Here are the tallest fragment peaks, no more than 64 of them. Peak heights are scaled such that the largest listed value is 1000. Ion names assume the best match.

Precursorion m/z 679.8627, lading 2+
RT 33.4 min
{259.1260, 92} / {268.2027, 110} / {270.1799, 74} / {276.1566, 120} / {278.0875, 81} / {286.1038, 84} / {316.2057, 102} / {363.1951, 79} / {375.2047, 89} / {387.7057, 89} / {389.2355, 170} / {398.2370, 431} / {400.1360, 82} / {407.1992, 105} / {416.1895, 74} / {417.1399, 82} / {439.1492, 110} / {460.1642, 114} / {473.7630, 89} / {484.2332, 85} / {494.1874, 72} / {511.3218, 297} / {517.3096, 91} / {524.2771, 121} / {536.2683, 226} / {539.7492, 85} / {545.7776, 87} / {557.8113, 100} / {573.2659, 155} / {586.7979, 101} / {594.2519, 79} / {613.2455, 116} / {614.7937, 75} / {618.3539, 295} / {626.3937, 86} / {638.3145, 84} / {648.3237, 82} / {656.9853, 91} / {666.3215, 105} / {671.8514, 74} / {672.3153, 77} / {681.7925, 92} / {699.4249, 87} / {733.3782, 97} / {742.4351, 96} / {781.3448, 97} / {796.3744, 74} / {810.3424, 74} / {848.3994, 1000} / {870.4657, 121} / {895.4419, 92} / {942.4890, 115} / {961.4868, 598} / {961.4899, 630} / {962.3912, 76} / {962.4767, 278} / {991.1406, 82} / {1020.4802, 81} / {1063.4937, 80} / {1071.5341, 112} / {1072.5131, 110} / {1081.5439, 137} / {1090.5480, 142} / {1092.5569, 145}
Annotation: y2 +EK (276.1566), y3 +I (389.2355), y6 +TGA (618.3539), y7 +D (733.3782), y8 +N[Deamidated] (848.3994), y9 +I (961.4868), b3 +GLV (270.1799), b4 +Q (398.2370), b5 +I (511.3218), y2-NH3 (259.1260), y8-NH3++ (416.1895), y10-H2O (1071.5341), y10-NH3 (1072.5131), y10-H2O++ (536.2683)
Top hit: GLVQIN[Deamidated]DTGAIEK, 99%
Precursor error: +1.4 ppm
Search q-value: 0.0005
Protein match: Aspartyl/glutamyl-tRNA(Asn/Gln) amidotransferase subunit B (gatB, Q9A5L1)
Organism: Caulobacter vibrioides
Observed mass: 1357.711 Da
Residues whose order the peaks leave open: G1-V3, T8-A10, E12-K13

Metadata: The sample under study is from Caulobacter vibrioides NA1000. Recorded for this sample: strain: NA1000; material: whole cells. Protease for the digest: trypsin. Data were collected on timsTOF Pro.